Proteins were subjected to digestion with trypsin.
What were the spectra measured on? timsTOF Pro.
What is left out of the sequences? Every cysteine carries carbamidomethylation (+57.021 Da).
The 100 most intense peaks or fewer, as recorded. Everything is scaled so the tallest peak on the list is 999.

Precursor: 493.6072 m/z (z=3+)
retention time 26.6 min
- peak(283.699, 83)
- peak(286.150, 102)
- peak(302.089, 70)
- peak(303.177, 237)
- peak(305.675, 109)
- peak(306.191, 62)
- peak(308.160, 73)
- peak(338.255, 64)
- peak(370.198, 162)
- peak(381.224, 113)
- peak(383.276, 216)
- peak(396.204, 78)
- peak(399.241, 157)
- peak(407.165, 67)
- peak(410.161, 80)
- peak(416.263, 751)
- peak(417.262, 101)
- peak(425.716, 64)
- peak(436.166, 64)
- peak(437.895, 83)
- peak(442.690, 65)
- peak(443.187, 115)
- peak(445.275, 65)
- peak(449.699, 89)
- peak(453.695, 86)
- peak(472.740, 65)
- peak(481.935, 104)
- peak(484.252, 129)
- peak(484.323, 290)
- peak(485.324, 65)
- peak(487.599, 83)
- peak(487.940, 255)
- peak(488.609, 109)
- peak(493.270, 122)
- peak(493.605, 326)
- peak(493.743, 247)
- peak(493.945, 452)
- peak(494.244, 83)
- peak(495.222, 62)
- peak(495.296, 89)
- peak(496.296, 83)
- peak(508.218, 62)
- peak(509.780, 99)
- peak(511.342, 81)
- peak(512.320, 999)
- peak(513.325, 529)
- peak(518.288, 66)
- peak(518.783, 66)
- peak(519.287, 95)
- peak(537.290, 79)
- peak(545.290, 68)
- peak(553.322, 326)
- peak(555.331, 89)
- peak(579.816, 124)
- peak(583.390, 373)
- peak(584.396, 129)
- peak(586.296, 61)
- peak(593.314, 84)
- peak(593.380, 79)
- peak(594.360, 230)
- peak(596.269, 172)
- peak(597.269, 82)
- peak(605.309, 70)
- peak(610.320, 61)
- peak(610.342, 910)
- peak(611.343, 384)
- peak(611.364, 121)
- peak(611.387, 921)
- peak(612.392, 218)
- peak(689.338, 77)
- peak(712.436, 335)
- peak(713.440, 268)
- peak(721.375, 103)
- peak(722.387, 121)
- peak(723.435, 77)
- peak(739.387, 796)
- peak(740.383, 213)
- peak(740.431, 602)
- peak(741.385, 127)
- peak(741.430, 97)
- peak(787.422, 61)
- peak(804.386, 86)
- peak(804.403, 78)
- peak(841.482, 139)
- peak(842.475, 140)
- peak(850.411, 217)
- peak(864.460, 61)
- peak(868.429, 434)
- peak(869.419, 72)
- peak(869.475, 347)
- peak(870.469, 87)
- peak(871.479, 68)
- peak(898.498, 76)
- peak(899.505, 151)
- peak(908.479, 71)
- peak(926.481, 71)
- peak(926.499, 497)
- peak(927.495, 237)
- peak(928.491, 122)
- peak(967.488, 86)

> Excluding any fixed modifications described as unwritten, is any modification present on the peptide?
None to report.

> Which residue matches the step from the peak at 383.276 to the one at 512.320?
Peak-to-peak difference 129.044; matches glutamate (E), residue mass 129.043.

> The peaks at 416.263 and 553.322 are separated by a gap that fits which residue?
Gap: 137.059 | Match: histidine (H) | Residue mass: 137.059

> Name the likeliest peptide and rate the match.
RLLEVEEGHLQR (confident)

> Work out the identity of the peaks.
y(2)-NH3 (286.15), y(2) (303.18), y(5)^2+ (305.68), y(6)^2+ (370.20), b(3) (383.28), y(3)-NH3 (399.24), y(3) (416.26), y(7)-H2O^2+ (425.72), y(8)^2+ (484.25), a(4) (484.32), a(4) isotope (485.32), parent-H2O^3+ (487.60), parent^3+ (493.61), b(4)-NH3 (495.30), b(4) (512.32), b(4) isotope (513.33), y(4) (553.32), b(10)-H2O^2+ (579.82), a(5) (583.39), a(5) isotope (584.40), y(5)-NH3 (593.31), b(5)-H2O (593.38), b(5)-NH3 (594.36), y(10)^2+ (605.31), y(5) (610.34), y(5) isotope (611.34), b(5) (611.39), b(5) isotope (612.39), a(6) (712.44), a(6) isotope (713.44), y(6)-H2O (721.38), y(6) (739.39), b(6) (740.43), b(6) isotope (741.43), a(7) (841.48), y(7)-H2O (850.41), y(7) (868.43), b(7) (869.48), a(8) (898.50), b(8)-H2O (908.48), b(8) (926.50), b(8) isotope (927.50), b(8) 2nd isotope (928.49), y(8) (967.49)

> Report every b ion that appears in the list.
b3, b4, b5, b6, b7 and b8.

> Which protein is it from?
Uncharacterized protein (XAT740_LOCUS17889, A0A814NL93, Adineta ricciae), residues 396 to 407; number of other genes with the same peptide: 9.

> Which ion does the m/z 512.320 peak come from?
That's b(4) at m/z 512.320, in other words the first 4 residues (RLLE), charge 1+.

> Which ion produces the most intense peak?
Assignment for m/z 512.320: b(4), i.e. the first 4 residues (RLLE), charge 1+.